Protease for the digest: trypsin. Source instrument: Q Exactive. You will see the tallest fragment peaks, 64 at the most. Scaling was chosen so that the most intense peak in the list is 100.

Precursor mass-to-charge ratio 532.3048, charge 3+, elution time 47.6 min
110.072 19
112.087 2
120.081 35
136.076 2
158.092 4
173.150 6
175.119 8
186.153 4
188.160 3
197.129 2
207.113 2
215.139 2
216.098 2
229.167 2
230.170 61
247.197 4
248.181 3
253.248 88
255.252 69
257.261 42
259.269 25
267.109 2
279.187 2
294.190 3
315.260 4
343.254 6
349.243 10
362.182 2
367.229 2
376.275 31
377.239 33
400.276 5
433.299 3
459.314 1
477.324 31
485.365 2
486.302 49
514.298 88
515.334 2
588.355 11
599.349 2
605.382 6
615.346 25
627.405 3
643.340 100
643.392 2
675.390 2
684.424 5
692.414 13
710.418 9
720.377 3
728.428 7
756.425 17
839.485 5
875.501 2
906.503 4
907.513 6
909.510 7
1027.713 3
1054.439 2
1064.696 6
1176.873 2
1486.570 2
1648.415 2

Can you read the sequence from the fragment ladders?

Precursor: m/z 532.3048; charge: 3+; neutral mass: 1593.893 Da.

Series: y; read from: C-terminus; start: water plus a proton (19.018):
y1 376.275: +357.257 = K(+229.16)
y2 477.324: +101.049 = T
y3 605.382: +128.058 = Q
y4 692.414: +87.032 = S
y5 839.485: +147.071 = F
The last y ion falls 755.41 short of MH+, which corresponds to residues left unassigned

The b series is read from the N-terminus and starts from a proton (1.007):
b1 377.239: +376.232 = F with the terminal +229.16
b2 514.298: +137.059 = H
b3 643.340: +129.042 = E
b4 756.425: +113.085 = L/I

It matches (+229.16)-FHELFSQTK(+229.16), which is 1593.892 Da by calculation. These steps cannot tell L from I.

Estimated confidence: 0.99
Fragment ions: 110.07 immonium H, 120.08 immonium F, 216.10 int SQ, 230.17 cleaved tag, 267.11 int HE, 294.19 y3-H2O++, 349.24 a1, 376.28 y1, 377.24 b1, 459.31 y2-H2O, 477.32 y2, 486.30 a2, 514.30 b2, 588.36 y3-NH3, 605.38 y3, 615.35 a3, 643.34 b3, 675.39 y4-NH3, 692.41 y4, 728.43 a4, 756.43 b4, 839.49 y5